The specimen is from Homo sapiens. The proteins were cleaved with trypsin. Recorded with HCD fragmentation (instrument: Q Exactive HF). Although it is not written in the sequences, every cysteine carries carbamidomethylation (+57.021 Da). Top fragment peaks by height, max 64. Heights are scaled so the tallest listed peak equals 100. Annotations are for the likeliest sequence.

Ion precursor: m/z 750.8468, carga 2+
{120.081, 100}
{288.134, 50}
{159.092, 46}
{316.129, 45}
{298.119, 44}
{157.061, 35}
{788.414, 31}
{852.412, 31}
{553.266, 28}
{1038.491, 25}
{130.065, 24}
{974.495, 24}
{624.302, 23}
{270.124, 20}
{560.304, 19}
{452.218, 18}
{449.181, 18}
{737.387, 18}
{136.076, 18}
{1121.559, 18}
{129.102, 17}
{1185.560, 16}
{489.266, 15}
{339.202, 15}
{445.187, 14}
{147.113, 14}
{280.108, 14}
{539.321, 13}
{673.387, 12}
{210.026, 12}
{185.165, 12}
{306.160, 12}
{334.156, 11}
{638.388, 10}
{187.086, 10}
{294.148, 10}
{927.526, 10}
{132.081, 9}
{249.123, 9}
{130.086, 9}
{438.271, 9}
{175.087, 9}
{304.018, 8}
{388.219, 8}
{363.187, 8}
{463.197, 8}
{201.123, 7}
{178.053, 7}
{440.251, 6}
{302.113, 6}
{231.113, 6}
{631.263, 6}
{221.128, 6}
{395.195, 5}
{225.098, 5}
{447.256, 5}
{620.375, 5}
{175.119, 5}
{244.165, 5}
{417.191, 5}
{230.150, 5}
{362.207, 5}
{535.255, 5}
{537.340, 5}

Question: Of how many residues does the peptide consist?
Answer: Residues: 12.

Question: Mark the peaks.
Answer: 120.081: imm. F; 129.102: y1-H2O; 130.086: y1-NH3; 147.113: y1; 159.092: imm. W; 230.150: y2-CH4SO; 288.134: a2; 294.148: y2; 298.119: b2-H2O; 302.113: int WD; 306.160: int WF-CO; 316.129: b2; 334.156: int WF; 388.219: y4-CH4SO; 395.195: y3; 445.187: b3-H2O; 449.181: int FWD; 452.218: y4; 463.197: b3; 489.266: y5-CH4SO; 535.255: y5-H2O; 553.266: y5; 560.304: y6-CH4SO; 624.302: y6; 631.263: b4-H2O; 673.387: y7-CH4SO; 737.387: y7; 788.414: y8-CH4SO; 852.412: y8; 974.495: y9-CH4SO; 1038.491: y9; 1121.559: y10-CH4SO; 1185.560: y10

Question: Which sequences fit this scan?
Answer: EWFWDLATGTM[+15.9949]K
How sure: 0.99